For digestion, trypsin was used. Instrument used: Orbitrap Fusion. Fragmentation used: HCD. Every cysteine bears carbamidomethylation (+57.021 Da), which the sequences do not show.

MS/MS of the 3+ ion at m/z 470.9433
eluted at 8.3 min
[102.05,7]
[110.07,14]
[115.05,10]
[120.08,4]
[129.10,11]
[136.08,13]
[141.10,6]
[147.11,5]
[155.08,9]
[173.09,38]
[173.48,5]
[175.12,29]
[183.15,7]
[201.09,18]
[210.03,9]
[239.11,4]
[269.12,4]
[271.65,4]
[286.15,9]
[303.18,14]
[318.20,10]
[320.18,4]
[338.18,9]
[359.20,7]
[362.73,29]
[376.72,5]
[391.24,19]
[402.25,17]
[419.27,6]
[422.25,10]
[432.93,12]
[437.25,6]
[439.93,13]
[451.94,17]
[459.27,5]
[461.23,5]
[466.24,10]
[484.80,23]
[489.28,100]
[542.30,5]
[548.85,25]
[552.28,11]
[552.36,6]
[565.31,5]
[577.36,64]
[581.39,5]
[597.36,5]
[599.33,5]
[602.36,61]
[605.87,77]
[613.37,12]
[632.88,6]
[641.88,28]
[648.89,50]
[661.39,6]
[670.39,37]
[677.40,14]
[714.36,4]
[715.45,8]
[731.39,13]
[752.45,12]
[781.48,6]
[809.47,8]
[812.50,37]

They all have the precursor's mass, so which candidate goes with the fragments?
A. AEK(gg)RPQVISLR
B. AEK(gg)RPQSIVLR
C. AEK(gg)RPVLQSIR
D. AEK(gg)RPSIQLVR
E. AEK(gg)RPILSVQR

AEK(gg)RPILSVQR, candidate E. The counts of b and y ions that match are 8 for A, 8 for B, 8 for C, 8 for D and 12 for E.

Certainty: 0.99
Peak labels: {"489.28": "y(4)", "605.87": "y(9) 2+", "602.36": "y(5)", "173.09": "a(2)", "812.50": "y(7)", "670.39": "y(10) 2+", "175.12": "y(1)", "484.80": "y(8) 2+", "201.09": "b(2)", "402.25": "y(3)", "303.18": "y(2)", "286.15": "y(2)-NH3", "809.47": "b(6)", "102.05": "E immonium", "661.39": "y(10)-H2O 2+", "599.33": "b(4)", "597.36": "y(9)-NH3 2+"}